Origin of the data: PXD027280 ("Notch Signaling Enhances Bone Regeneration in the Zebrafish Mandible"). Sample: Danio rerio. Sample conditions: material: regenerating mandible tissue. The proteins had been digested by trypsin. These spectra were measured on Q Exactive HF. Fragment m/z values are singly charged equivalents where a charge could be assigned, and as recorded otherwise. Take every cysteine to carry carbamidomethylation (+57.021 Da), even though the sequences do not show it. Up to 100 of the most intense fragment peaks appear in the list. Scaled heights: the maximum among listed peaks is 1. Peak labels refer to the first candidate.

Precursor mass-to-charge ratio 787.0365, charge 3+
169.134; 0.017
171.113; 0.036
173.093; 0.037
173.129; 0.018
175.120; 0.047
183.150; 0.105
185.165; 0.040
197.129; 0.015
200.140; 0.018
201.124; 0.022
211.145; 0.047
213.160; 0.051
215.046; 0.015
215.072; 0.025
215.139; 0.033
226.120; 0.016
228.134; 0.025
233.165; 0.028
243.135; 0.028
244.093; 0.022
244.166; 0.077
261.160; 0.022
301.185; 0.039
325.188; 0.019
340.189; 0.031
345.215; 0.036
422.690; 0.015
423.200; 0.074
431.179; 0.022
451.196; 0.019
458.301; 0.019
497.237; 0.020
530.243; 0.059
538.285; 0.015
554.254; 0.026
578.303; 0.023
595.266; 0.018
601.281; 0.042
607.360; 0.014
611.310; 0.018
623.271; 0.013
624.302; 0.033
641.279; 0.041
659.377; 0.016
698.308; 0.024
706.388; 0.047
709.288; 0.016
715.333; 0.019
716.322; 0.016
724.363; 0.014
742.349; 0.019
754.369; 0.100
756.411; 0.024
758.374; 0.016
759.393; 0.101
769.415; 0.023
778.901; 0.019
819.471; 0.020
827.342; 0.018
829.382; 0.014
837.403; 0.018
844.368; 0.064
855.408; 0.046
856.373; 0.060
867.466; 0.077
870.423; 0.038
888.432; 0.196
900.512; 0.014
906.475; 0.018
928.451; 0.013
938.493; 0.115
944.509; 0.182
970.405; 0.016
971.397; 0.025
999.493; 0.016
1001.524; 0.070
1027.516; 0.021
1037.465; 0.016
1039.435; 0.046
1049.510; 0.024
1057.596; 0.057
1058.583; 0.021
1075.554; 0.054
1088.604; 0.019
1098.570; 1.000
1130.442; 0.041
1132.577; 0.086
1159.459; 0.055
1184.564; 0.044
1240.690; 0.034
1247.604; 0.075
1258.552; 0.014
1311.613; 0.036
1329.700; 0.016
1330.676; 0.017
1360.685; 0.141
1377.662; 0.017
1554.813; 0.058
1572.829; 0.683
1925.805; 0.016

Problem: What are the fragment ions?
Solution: 244.166 (y2 +PK); 345.215 (y3 +T); 458.301 (y4 +I); 759.393 (y7 +GED); 888.432 (y8 +E); 1001.524 (y9 +I); 1098.570 (y10 +P); 758.374 (y14++); 173.093 (b2 +TA); 431.179 (b4 +EE); 530.243 (b5 +V); 601.281 (b6 +A); 715.333 (b7 +N); 844.368 (b8 +E); 742.349 (y7-NH3); 870.423 (y8-H2O); 698.308 (b7-NH3); 827.342 (b8-NH3); 1130.442 (b11-H2O); 340.189 (int(PIE)); 641.279 (int(PIEGED))

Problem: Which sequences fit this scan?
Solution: {"TAEEVANEGCSIPIEGEDITPK": 0.99}